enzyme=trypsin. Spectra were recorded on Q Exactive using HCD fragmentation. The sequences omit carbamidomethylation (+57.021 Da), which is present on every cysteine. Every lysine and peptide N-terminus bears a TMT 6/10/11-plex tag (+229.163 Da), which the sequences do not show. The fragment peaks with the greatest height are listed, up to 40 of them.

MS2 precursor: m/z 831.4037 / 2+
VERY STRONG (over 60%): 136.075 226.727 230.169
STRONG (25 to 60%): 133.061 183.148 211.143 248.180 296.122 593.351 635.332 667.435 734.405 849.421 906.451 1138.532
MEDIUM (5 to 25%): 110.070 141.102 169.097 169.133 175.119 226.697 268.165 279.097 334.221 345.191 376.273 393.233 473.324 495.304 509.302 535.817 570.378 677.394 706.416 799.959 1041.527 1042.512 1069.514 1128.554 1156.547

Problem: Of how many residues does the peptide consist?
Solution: Peptide length = 13 residues.

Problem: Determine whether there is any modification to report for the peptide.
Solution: No.

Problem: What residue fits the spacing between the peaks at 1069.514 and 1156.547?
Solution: Gap: 87.033 | Match: serine (S) | Residue mass: 87.032

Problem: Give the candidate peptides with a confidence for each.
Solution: YGANVDGYSPIYN 0.99

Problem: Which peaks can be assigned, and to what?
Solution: y1 at 133.06 | imm. Y at 136.08 | tag ion at 230.17 | y2-NH3 at 279.10 | y2 at 296.12 | b1 at 393.23 | b4 at 635.33 | a5 at 706.42 | b5 at 734.41 | b6 at 849.42 | b7 at 906.45 | a8 at 1041.53 | b8 at 1069.51 | a9 at 1128.55 | b9-H2O at 1138.53 | b9 at 1156.55

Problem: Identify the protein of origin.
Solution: Photosystem II 10 kDa polypeptide, chloroplastic (PSBR, P27202), residues 84 to 96.

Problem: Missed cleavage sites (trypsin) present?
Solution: Missed cleavages: none.